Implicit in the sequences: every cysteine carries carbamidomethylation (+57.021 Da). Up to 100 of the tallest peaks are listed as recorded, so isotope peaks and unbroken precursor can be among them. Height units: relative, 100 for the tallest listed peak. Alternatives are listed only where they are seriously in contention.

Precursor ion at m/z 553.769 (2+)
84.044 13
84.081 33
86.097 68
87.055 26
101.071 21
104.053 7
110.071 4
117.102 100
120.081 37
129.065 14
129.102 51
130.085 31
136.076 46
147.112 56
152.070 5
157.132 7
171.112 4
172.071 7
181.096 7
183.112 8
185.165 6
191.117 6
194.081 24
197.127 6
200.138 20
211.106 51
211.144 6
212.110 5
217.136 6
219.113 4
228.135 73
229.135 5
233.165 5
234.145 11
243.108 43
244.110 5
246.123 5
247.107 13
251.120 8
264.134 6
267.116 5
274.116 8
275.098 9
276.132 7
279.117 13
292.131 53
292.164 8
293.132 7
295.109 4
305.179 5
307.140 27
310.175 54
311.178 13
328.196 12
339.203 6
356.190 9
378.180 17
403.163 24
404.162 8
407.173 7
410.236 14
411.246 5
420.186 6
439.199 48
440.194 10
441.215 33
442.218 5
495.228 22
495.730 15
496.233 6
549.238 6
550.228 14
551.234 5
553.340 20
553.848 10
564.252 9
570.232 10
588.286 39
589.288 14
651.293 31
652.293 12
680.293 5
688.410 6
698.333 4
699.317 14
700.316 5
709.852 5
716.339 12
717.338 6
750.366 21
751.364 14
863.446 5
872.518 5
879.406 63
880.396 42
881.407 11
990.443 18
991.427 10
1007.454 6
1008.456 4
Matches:
1. VQYQFMYK, 99%
PTMs: none
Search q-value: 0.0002
Protein match: Altered inheritance of mitochondria protein 9, mitochondrial (AIM9, P40053)
Position in protein: 480-487
Organism: Saccharomyces cerevisiae
Order taken from the database: none
Annotation:
| m/z | ion |
|---|---|
| 147.112 | y_1 |
| 310.175 | y_2 |
| 441.215 | y_3 |
| 588.286 | y_4 |
| 716.339 | y_5 |
| 879.406 | y_6 |
| 1007.454 | y_7 |
| 228.135 | b_2 |
| 129.102 | y_1-18 |
| 130.085 | y_1-17 |
| 292.164 | y_2-18 |
| 699.317 | y_5-17 |
| 990.443 | y_7-17 |
| 211.106 | b_2-17 |
| 200.138 | a_2 |
| 407.173 | internal-QFM |
| 420.186 | internal-QYQ |
| 439.199 | internal-YQF |
| 84.044 | Q-17 immonium |
| 84.081 | K-17 immonium |
| 101.071 | Q immonium |
| 104.053 | M immonium |
| 120.081 | F immonium |
| 136.076 | Y immonium |
| 212.110 | b_2-17 isotope |
| 311.178 | y_2 isotope |
| 442.218 | y_3 isotope |
| 589.288 | y_4 isotope |
| 700.316 | y_5-17 isotope |
| 717.338 | y_5 isotope |
| 1008.456 | y_7 isotope |

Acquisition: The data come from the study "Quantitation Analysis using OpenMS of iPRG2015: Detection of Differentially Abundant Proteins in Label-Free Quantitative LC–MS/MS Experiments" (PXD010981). The sample derives from Saccharomyces cerevisiae. Benchmark study testing how statistical analysis affects the detection of differentially abundant proteins in label-free LC-MS/MS. Four samples with a constant yeast tryptic digest background were spiked with six proteins at different known amounts, and each sample was analysed in three acquisitions. This project holds the OpenMS analysis exported to mzTab. The sample: strain: S288c (ATCC 204508); material: tryptic digest of whole cells with spiked-in protein digests; spike-in mixture: sample 1. enzyme=trypsin. Setup: Q Exactive, HCD.